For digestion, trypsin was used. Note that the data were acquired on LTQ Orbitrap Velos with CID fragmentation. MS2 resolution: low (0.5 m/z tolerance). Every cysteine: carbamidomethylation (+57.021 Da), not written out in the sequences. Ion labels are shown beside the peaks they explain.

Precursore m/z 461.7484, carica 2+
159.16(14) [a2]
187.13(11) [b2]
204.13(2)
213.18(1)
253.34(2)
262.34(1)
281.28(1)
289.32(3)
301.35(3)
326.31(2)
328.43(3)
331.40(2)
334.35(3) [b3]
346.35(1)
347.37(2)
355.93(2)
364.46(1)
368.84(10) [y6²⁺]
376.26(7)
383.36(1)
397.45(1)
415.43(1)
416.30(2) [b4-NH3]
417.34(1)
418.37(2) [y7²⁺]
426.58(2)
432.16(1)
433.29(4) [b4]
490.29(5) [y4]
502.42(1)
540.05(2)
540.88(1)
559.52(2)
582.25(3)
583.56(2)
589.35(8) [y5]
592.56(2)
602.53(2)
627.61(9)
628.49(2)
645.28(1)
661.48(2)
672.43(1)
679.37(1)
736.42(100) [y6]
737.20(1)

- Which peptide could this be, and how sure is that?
  1. SVFVDLDK 0.99

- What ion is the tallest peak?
  mz=736.42; ion=y6; description=the last 6 residues (FVDLDK), charge 1+